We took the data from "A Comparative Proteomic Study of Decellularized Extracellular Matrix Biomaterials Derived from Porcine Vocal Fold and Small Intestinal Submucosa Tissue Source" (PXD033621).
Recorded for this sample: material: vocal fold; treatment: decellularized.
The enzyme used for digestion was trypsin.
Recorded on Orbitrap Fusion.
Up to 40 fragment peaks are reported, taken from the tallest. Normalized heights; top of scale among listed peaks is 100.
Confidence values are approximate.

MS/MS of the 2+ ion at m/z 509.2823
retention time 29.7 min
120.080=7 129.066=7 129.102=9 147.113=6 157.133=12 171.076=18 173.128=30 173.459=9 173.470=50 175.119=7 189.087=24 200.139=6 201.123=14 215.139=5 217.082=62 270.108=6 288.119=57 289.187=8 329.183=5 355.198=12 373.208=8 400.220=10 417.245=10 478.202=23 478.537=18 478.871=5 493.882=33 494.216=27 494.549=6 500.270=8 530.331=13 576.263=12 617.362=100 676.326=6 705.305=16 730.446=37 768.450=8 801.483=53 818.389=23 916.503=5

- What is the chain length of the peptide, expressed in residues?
  Its length is 10 residues.

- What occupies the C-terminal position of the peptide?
  That is lysine (K).

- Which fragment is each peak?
  617.362 y6 | 217.082 b2 | 288.119 b3 | 801.483 y8 | 730.446 y7 | 189.087 a2 | 201.123 y2-NH3 | 530.331 y5 | 417.245 y4 | 400.220 y4-NH3 | 129.102 y1-H2O | 289.187 y3 | 147.113 y1 | 270.108 b3-H2O | 200.139 y2-H2O | 916.503 y9 | 329.183 int. SIQ

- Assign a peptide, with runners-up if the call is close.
  - TDAISIQAAK (99%)